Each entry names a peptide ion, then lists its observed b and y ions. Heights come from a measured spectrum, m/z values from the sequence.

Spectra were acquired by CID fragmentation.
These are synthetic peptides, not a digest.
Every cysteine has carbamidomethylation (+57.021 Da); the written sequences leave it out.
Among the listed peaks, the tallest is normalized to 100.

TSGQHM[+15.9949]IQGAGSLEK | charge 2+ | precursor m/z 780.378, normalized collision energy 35
476.271   10% (y4), 511.226   14% (b5), 533.293   24% (y5), 586.262   5% (b12 2+), 593.798   33% (y11 2+), 604.330   10% (y6)
658.261   19% (b6), 661.352   52% (y7), 686.338   48% (y13 2+), 707.325   19% (b14 2+), 729.854   14% (y14 2+), 771.345   100% (b7)
789.410   10% (y8), 899.404   29% (b8), 902.494   29% (y9), 1027.463   14% (b10), 1049.530   29% (y10), 1084.484   5% (b11)
1171.516   5% (b12), 1186.589   19% (y11), 1284.600   5% (b13), 1413.643   14% (b14)

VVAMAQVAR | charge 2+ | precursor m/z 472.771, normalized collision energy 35
175.119   4% (y1), 199.144   26% (b2), 246.156   5% (y2), 270.181   10% (b3), 345.224   5% (y3), 373.703   14% (y7 2+)
401.222   7% (b4), 423.237   3% (y8 2+), 544.320   25% (y5), 600.317   3% (b6), 675.361   17% (y6), 699.386   5% (b7)
746.398   100% (y7), 770.423   4% (b8), 845.466   2% (y8)

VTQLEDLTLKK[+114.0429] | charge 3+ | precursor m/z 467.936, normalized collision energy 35
201.123   30% (b2), 251.671   7% (y3 2+), 302.195   26% (y4 2+), 329.182   6% (b3), 358.737   15% (y5 2+), 389.251   33% (y2)
416.250   20% (y6 2+), 442.266   30% (b4), 480.772   4% (y7 2+), 502.335   58% (y3), 537.314   44% (y8 2+), 571.309   6% (b5)
601.343   100% (y9 2+), 603.382   55% (y4), 651.867   66% (y10 2+), 686.336   34% (b6), 716.466   4% (y5), 799.420   15% (b7)
831.493   5% (y6), 900.467   3% (b8), 960.536   1% (y7)

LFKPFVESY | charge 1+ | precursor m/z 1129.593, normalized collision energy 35
497.224   3% (y4), 633.376   7% (b5), 644.293   1% (y5), 732.444   34% (b6), 741.345   100% (y6), 861.487   39% (b7)
869.440   37% (y7), 948.519   34% (b8), 1016.509   3% (y8)

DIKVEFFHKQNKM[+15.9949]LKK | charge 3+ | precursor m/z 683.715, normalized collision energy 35
229.118   1% (b2), 357.213   3% (b3), 388.292   1% (y3), 453.266   3% (y7 2+), 456.282   9% (b4), 508.764   1% (b8 2+)
517.313   9% (y8 2+), 535.327   3% (y4), 572.811   7% (b9 2+), 585.324   7% (b5), 585.842   10% (y9 2+), 636.840   4% (b10 2+)
659.377   9% (y10 2+), 663.422   67% (y5), 693.862   1% (b11 2+), 732.911   16% (y11 2+), 757.909   3% (b12 2+), 777.465   3% (y6)
797.432   48% (y12 2+), 831.427   3% (b13 2+), 846.966   100% (y13 2+), 879.461   10% (b7), 887.969   9% (b14 2+), 905.524   7% (y7)
911.014   49% (y14 2+), 952.017   20% (b15 2+), 1016.520   3% (b8), 1033.619   1% (y8)

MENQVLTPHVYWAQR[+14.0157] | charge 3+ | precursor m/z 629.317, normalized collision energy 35
261.090   9% (b2), 375.133   3% (b3), 388.230   2% (y3), 487.254   19% (y7 2+), 503.192   6% (b4), 525.755   3% (b9 2+)
535.780   43% (y8 2+), 574.310   5% (y4), 575.290   5% (b10 2+), 586.304   100% (y9 2+), 602.260   19% (b5), 642.846   35% (y10 2+)
656.821   2% (b11 2+), 692.380   22% (y11 2+), 715.344   17% (b6), 737.373   8% (y5), 756.410   11% (y12 2+), 813.431   76% (y13 2+)
816.392   3% (b7), 836.441   4% (y6), 877.952   18% (y14 2+), 973.500   2% (y7), 1070.553   2% (y8)

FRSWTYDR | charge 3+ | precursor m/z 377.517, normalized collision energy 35
175.119   3% (y1), 227.108   12% (y3 2+), 277.632   10% (y4 2+), 289.148   11% (b4 2+), 290.146   16% (y2), 304.177   2% (b2)
339.672   44% (b5 2+), 414.188   1% (y6 2+), 421.203   6% (b6 2+), 453.209   51% (y3), 492.238   100% (y7 2+), 554.257   9% (y4)
577.288   7% (b4), 678.336   6% (b5)

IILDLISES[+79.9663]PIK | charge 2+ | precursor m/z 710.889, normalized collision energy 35
227.175   16% (b2), 260.197   1% (y2), 340.259   8% (b3), 357.250   23% (y3), 370.665   4% (y6 2+), 427.207   12% (y7 2+)
455.286   25% (b4), 483.749   5% (y8 2+), 524.248   50% (y4), 541.262   6% (y9 2+), 568.370   64% (b5), 597.805   28% (y10 2+)
653.291   46% (y5), 654.347   21% (y11 2+), 681.455   65% (b6), 740.323   100% (y6), 768.487   9% (b7), 853.407   53% (y7)
897.529   15% (b8), 966.491   33% (y8), 1064.527   3% (b9), 1081.518   23% (y9), 1161.580   2% (b10), 1194.602   75% (y10)
1274.664   16% (b11), 1307.686   3% (y11)

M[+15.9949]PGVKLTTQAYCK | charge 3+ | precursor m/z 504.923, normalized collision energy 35
245.095   18% (b2), 271.126   3% (y4 2+), 302.117   6% (b3), 307.143   6% (y2), 335.155   6% (y5 2+), 385.679   6% (y6 2+)
401.185   6% (b4), 422.733   6% (b8 2+), 436.203   9% (y7 2+), 470.207   21% (y3), 486.763   55% (b9 2+), 492.745   100% (y8 2+)
522.281   6% (b10 2+), 529.280   3% (b5), 541.244   48% (y4), 556.792   18% (y9 2+), 603.813   6% (b11 2+), 606.326   18% (y10 2+)
634.837   97% (y11 2+), 642.364   9% (b6), 669.302   24% (y5), 683.363   45% (y12 2+), 743.412   6% (b7), 770.350   9% (y6)

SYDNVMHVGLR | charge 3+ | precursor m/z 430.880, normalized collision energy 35
251.103   10% (b2), 291.180   1% (y5 2+), 345.224   1% (y3), 356.700   5% (y6 2+), 366.130   2% (b3), 406.234   2% (y7 2+)
444.293   1% (y4), 463.255   10% (y8 2+), 520.769   100% (y9 2+), 581.352   1% (y5), 602.301   4% (y10 2+), 712.392   1% (y6)

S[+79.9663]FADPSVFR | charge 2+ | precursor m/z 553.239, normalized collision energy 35
175.119   5% (y1), 303.174   1% (y5 2+), 315.074   12% (b2), 322.187   29% (y2), 386.111   31% (b3), 396.206   2% (y7 2+)
421.256   4% (y3), 469.740   2% (y8 2+), 501.138   51% (b4), 508.288   10% (y4), 598.191   2% (b5), 605.341   100% (y5)
685.223   2% (b6), 720.367   50% (y6), 784.291   16% (b7), 791.405   17% (y7), 931.360   2% (b8)